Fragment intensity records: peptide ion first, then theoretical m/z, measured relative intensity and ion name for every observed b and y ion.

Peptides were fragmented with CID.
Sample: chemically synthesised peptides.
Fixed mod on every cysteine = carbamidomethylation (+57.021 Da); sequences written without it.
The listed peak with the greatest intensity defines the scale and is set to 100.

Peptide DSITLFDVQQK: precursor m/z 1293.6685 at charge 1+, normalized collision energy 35
403.230 9 y(3)
417.198 4 b(4)
502.298 58 y(4)
530.282 10 b(5)
617.325 46 y(5)
677.350 10 b(6)
764.394 47 y(6)
792.377 13 b(7)
877.478 27 y(7)
891.446 19 b(8)
978.525 44 y(8)
1019.504 8 b(9)
1091.609 12 y(9)
1147.563 13 b(10)
1178.642 100 y(10)

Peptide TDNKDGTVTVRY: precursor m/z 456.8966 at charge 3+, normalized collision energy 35
182.081 4 y(1)
217.082 13 b(2)
219.129 1 y(3)++
269.653 17 y(4)++
287.627 1 b(5)++
316.138 1 b(6)++
319.187 18 y(5)++
331.125 1 b(3)
338.182 8 y(2)
366.662 8 b(7)++
369.711 1 y(6)++
398.222 16 y(7)++
416.196 17 b(8)++
437.251 28 y(3)
459.220 1 b(4)
466.720 5 b(9)++
516.254 1 b(10)++
519.783 4 y(9)++
538.298 100 y(4)
574.247 1 b(5)
576.804 59 y(10)++
594.304 11 b(11)++
631.268 3 b(6)
634.318 10 y(11)++
637.367 14 y(5)
732.316 18 b(7)
738.414 1 y(6)
795.436 1 y(7)
831.384 7 b(8)
910.463 1 y(8)
932.432 1 b(9)

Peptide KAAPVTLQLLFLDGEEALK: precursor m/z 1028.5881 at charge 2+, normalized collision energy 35
331.234 8 y(3)
368.229 2 b(4)
460.277 16 y(4)
467.298 12 b(5)
511.264 2 y(9)++
518.332 2 b(10)++
567.806 1 y(10)++
568.345 9 b(6)
589.319 5 y(5)
591.866 2 b(11)++
624.348 2 y(11)++
646.341 100 y(6)
648.408 11 b(12)++
681.429 25 b(7)
688.377 4 y(12)++
734.432 6 b(14)++
761.368 45 y(7)
795.443 5 y(14)++
809.488 24 b(8)
844.977 2 y(15)++
863.475 4 b(16)++
874.452 52 y(8)
893.503 25 y(16)++
898.993 4 b(17)++
922.572 84 b(9)
929.022 6 y(17)++
955.535 4 b(18)++
964.541 9 y(18)++
1021.520 33 y(9)
1035.656 20 b(10)
1134.604 75 y(10)
1182.724 32 b(11)
1247.688 50 y(11)
1295.809 26 b(12)
1375.747 43 y(12)
1410.836 57 b(13)
1467.857 2 b(14)
1488.831 26 y(13)
1589.879 31 y(14)
1596.900 6 b(15)
1688.947 4 y(15)
1725.942 7 b(16)
1786.000 36 y(16)
1796.979 7 b(17)
1857.037 3 y(17)
1910.063 4 b(18)
1928.074 3 y(18)